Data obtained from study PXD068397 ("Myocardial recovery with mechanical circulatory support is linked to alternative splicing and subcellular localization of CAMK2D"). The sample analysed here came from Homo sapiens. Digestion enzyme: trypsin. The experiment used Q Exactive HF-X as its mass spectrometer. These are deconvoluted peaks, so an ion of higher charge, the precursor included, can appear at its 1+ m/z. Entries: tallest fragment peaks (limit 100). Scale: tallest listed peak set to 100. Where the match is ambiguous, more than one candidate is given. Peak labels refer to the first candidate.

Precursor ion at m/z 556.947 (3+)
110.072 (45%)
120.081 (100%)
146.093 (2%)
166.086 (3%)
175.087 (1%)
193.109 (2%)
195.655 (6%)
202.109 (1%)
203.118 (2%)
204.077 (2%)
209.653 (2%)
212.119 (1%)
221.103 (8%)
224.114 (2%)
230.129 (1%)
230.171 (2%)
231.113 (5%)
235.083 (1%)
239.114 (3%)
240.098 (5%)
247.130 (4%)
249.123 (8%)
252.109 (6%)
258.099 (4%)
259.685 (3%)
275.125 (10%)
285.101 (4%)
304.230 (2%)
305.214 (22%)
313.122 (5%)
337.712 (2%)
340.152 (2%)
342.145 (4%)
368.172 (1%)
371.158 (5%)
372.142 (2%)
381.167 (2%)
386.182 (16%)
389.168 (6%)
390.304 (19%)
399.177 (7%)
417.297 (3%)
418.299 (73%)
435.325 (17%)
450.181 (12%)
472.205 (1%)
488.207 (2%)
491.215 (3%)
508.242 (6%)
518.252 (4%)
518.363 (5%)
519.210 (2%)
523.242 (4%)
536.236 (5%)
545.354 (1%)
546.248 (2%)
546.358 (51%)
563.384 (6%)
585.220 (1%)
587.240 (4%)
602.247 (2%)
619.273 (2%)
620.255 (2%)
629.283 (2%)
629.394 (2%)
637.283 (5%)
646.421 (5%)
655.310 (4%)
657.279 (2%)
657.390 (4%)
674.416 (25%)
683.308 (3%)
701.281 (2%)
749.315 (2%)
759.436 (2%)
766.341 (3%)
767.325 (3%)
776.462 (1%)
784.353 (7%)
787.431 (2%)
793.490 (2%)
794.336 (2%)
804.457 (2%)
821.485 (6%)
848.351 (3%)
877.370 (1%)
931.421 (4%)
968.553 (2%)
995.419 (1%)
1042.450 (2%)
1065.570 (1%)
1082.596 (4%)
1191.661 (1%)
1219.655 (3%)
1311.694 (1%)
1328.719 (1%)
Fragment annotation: 166.09: y1, 313.12: y2, 450.18: y3, 587.24: y4, 701.28: y5, 848.35: y6, 995.42: y7, 418.30: b1, 546.36: b2, 674.42: b3, 821.49: b4, 968.55: b5, 1082.60: b6, 1219.66: b7, 249.12: y2-CH4SO, 386.18: y3-CH4SO, 523.24: y4-CH4SO, 637.28: y5-CH4SO, 784.35: y6-CH4SO, 931.42: y7-CH4SO, 657.39: b3-NH3, 804.46: b4-NH3, 1065.57: b6-NH3, 390.30: a1, 518.36: a2, 646.42: a3, 793.49: a4, 1191.66: a7, 224.11: int. NH-CO, 247.13: int. HH-CO, 252.11: int. NH, 275.13: int. HH, 285.10: int. HM[Oxidation], 389.17: int. NHH, 399.18: int. FNH, 536.24: int. FNHH, 546.25: int. FFNH, 110.07: imm. H, 120.08: imm. F, 305.21: intact tag
ID: [TMTpro]-LQQFFNHHM[Oxidation]F 0.99
PTMs: a TMTpro tag on the N-terminus and oxidation on M9; Monoisotopic mass: 1667.8203 Da; Backbone bonds with an ion: 9 of 9; Precursor neutral mass: 1667.819 Da; Cleavage: one end was not made by the enzyme